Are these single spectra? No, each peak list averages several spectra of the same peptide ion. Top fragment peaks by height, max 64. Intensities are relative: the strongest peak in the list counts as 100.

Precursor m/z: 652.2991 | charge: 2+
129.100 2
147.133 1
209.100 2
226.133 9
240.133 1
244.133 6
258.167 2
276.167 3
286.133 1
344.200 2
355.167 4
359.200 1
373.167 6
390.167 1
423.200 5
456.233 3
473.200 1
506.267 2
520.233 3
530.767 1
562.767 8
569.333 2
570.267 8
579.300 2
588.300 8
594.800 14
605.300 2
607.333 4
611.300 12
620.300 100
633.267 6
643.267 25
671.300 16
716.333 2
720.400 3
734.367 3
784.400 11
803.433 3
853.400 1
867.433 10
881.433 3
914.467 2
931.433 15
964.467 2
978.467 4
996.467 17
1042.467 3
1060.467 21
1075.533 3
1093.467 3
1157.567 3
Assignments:
620.300 → parent-CH4SO(2+)
1060.467 → y8
671.300 → y5
931.433 → y7
594.800 → y9(2+)
784.400 → y6
867.433 → y7-CH4SO
570.267 → y4
373.167 → b3
244.133 → b2
633.267 → b5
423.200 → y3
355.167 → b3-H2O
720.400 → y6-CH4SO
520.233 → b4
1042.467 → y8-H2O
734.367 → b6
881.433 → b7
276.167 → y2
964.467 → b8-CH4SO
506.267 → y4-CH4SO
605.300 → a5
716.333 → b6-H2O
359.200 → y3-CH4SO
Sequence: DKEM[Oxidation]LTFM[Oxidation]EK
Certainty: 0.99
Modifications: oxidation on M4 and oxidation on M8
Matched intensity: 67%
Source protein: Cytochrome P450 2C7 (Cyp2c7, P05179)
Species: Rattus norvegicus

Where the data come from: Species of origin: Rattus norvegicus. Fragmentation technique: CID.